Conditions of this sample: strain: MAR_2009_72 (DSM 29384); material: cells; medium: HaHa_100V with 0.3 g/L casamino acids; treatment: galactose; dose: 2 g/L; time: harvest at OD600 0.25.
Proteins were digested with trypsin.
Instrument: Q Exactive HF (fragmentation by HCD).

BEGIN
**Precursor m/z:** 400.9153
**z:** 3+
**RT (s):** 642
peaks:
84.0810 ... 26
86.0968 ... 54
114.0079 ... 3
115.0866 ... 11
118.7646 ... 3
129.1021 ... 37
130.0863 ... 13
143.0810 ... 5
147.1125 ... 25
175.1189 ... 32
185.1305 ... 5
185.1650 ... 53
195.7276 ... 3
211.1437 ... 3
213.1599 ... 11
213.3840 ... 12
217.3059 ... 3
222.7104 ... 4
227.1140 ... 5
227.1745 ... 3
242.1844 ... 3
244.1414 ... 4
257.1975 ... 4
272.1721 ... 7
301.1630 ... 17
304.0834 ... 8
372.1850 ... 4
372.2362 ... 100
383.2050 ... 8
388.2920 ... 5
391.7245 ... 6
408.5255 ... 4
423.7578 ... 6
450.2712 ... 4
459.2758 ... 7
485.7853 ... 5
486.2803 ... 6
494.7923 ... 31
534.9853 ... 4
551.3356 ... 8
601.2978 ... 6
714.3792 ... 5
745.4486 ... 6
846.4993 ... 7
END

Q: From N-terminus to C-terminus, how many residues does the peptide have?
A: 11 residues.

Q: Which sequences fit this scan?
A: VIAATNKDLKK - confident, 99%

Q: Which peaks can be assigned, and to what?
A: 147.1125 [y1]; 388.2920 [y3]; 745.4486 [y6]; 846.4993 [y7]; 423.7578 [y7++]; 459.2758 [y8++]; 494.7923 [y9++]; 551.3356 [y10++]; 213.1599 [b2]; 129.1021 [y1-H2O]; 130.0863 [y1-NH3]; 257.1975 [y2-H2O]; 450.2712 [y8-H2O++]; 485.7853 [y9-H2O++]; 486.2803 [y9-NH3++]; 185.1650 [a2]; 115.0866 [int AA-CO]; 143.0810 [int AA]; 185.1305 [int IA]; 242.1844 [int LK]; 84.0810 [imm. K-NH3]; 86.0968 [imm. L/I]

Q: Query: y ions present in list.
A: y1, y3, y6, y7, y8, y9 and y10.

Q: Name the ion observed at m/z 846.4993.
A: m/z 846.4993 is due to y7, that is, the last 7 residues (TNKDLKK), charge 1+.

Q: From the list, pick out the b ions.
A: b2.